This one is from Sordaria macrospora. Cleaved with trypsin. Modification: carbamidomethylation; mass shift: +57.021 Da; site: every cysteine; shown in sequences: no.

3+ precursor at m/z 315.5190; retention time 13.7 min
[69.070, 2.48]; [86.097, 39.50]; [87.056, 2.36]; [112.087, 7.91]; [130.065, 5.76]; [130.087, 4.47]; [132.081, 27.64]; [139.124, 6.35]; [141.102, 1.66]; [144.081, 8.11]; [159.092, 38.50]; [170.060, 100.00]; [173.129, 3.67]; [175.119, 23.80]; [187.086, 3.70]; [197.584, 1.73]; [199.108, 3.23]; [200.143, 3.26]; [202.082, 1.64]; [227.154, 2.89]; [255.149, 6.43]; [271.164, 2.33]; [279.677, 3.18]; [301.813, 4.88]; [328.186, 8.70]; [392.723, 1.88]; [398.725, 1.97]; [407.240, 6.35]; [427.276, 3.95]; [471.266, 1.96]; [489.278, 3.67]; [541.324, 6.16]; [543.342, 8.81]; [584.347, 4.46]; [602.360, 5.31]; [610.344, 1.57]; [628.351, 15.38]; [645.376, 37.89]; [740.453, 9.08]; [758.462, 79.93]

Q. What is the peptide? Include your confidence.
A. WISNIRR (confidence 0.99)

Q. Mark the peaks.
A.
ion	m/z
imm L/I	86.097
imm N	87.056
imm R-NH3	112.087
imm W	159.092
y1	175.119
internal SN	202.082
y4-NH3²⁺	271.164
y4²⁺	279.677
y3-NH3	427.276
internal SNIR	471.266
y4-NH3	541.324
y5-NH3	628.351
y5	645.376
y6-H2O	740.453
y6	758.462